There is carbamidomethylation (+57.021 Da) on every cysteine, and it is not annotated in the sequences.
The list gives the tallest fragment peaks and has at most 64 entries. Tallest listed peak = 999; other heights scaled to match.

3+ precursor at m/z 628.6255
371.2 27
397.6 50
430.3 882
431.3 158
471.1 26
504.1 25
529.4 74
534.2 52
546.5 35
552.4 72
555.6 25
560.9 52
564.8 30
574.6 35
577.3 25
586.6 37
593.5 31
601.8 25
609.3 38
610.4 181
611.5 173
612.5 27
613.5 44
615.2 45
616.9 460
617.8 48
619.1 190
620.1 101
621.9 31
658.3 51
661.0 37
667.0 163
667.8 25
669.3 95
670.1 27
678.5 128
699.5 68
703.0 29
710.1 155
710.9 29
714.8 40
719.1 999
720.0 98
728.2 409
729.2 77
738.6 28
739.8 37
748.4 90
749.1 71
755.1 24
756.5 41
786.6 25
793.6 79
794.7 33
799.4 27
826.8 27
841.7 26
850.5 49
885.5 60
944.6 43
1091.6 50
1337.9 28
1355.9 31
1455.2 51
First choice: DATTYFGGMFYTVPTGR
Est. probability: 0.99
Molecular formula: C86H122N20O26S | Calculated monoisotopic mass: 1882.8560 Da | Error: -0.7 ppm | Matched intensity: 59% | Observed mass: 1882.855 Da | Order not fixed by the main ion series: D1-T4, G8-M9, Y11-T12, P14-R17
Assigned peaks:
- 430.3: y4
- 431.3: y4 isotope
- 471.1: y8 2+
- 529.4: y5
- 546.5: b10 2+
- 552.4: b5
- 564.8: y10 2+
- 593.5: y11 2+
- 619.1: b11-H2O 2+
- 667.0: y12 2+
- 669.3: b12-H2O 2+
- 678.5: b12 2+
- 699.5: b6
- 719.1: b13-H2O 2+
- 728.2: b13 2+
- 748.4: y13 2+
- 756.5: b7
- 793.6: y7
- 794.7: y7 isotope
- 944.6: b9
- 1091.6: b10

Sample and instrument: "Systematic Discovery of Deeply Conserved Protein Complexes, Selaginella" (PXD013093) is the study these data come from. Sample organism: Selaginella moellendorffii. Peptides were generated by digestion with trypsin. What were the spectra measured on? Orbitrap Fusion Lumos. Fragment tolerance: 0.5 m/z.